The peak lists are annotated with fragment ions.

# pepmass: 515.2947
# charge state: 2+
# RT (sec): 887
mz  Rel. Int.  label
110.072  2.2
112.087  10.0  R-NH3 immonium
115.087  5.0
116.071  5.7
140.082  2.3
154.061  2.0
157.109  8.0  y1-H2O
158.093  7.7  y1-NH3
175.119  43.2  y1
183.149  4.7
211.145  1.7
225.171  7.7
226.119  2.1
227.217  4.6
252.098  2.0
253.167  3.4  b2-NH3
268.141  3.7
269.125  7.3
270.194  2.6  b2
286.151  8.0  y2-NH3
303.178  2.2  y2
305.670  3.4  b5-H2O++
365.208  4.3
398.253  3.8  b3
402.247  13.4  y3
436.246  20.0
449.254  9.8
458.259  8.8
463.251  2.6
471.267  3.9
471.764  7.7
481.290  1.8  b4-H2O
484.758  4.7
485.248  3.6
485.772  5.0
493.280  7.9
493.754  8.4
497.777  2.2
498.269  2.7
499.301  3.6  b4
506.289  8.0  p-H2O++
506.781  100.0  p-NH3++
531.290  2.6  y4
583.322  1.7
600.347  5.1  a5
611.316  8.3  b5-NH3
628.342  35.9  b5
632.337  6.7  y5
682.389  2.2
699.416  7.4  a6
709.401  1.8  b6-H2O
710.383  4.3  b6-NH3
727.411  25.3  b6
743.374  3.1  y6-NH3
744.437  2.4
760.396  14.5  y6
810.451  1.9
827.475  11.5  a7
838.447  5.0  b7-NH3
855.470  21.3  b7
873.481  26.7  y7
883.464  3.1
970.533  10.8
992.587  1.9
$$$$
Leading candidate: RLQTEVQR (0.99)
Theoretical neutral mass: 1028.5727 Da
Intensity explained: 70%
Source protein: VAMP (vesicle-associated membrane protein)-associated protein B and C (vapb, Q6P2B0)
Location: 174-181

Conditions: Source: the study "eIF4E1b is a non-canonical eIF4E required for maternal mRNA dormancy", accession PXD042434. The sample was prepared from Danio rerio. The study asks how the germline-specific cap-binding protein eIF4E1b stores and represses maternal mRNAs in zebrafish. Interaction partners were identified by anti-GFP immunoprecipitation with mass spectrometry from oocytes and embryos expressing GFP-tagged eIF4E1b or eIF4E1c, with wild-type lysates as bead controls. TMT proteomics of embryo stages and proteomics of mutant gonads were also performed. Digest: trypsin. The peptide ions were fragmented by HCD.